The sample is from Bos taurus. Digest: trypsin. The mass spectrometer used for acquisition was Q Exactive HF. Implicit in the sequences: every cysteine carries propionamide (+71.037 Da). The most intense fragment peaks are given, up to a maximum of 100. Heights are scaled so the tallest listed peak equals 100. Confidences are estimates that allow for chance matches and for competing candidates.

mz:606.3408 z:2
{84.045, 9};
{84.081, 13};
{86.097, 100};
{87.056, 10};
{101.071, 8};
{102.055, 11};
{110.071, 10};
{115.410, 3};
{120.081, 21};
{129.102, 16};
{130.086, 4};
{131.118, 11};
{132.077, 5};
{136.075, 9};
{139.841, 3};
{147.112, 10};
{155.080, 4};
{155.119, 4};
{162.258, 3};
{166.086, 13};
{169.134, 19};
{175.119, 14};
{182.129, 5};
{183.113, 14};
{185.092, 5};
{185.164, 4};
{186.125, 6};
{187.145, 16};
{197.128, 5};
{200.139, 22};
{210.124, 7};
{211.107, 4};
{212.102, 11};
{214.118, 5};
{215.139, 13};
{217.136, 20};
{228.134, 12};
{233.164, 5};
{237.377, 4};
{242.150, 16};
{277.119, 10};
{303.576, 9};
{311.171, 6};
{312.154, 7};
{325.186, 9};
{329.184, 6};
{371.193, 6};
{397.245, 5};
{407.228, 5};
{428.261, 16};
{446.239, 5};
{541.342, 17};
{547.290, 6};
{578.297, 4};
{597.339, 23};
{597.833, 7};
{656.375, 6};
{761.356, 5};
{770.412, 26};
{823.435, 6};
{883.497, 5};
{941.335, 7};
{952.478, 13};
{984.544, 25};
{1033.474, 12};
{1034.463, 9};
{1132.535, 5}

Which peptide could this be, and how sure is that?
1) QVTINDLPVGR (confidence 99%)

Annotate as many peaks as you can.
| m/z | ion |
|---|---|
| 84.045 | Q-NH3 immonium |
| 86.097 | L/I immonium |
| 87.056 | N immonium |
| 101.071 | a1 |
| 169.134 | internal-PV-CO |
| 175.119 | y1 |
| 187.145 | internal-TI-CO |
| 197.128 | internal-PV |
| 200.139 | a2 |
| 210.124 | b2-H2O |
| 211.107 | b2-NH3 |
| 215.139 | internal-TI |
| 228.134 | b2 |
| 311.171 | b3-H2O |
| 312.154 | b3-NH3 |
| 329.184 | b3 |
| 428.261 | y4 |
| 541.342 | y5 |
| 597.339 | prec-H2O²⁺ |
| 597.833 | prec-NH3²⁺ |
| 656.375 | y6 |
| 770.412 | y7 |
| 883.497 | y8 |
| 984.544 | y9 |

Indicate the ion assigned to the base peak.
The ion L/I immonium accounts for m/z 86.097: the immonium ion of leucine or isoleucine.

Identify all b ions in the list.
b2 and b3.